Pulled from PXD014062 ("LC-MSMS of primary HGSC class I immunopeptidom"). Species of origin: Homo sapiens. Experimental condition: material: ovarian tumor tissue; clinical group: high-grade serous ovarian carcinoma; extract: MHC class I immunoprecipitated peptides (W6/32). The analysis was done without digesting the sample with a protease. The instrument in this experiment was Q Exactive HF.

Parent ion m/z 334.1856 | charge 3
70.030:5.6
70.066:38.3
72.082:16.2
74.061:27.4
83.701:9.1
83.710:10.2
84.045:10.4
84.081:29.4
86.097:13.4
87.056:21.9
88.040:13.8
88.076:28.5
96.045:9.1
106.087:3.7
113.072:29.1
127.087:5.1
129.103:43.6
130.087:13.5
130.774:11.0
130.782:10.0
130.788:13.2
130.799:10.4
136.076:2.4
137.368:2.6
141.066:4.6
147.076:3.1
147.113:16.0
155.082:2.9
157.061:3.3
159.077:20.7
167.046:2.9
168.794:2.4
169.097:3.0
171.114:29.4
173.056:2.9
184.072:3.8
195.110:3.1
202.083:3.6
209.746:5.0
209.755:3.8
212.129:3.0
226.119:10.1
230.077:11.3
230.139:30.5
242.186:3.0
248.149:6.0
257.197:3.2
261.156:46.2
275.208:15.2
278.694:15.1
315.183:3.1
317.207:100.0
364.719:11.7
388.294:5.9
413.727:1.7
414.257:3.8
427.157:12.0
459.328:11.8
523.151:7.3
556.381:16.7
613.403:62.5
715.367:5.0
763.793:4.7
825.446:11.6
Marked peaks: 147.113 = y1 +K, 74.061 = y1^2+, 275.208 = y2 +K, 388.294 = y3 +L, 459.328 = y4 +A, 556.381 = y5 +P, 278.694 = y5^2+, 613.403 = y6 +G, 364.719 = y7^2+ +D, 159.077 = b2 +GT, 129.103 = y1-H2O, 130.087 = y1-NH3, 257.197 = y2-H2O, 825.446 = y8-NH3, 141.066 = b2-H2O, 427.157 = b5-H2O, 226.119 = internal GPA, 70.066 = imm P, 84.081 = imm K-NH3, 86.097 = imm L/I, 87.056 = imm N, 88.040 = imm D
Sequence: GTNDGPALKK
Certainty: confident, 99%
Modified residues: none
Formula: C42H73N13O15
Calculated monoisotopic mass: 999.5349 Da
Share of listed intensity explained: 47%
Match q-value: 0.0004
Measured neutral mass: 999.535 Da
Order not shown by the fragments: G1-T2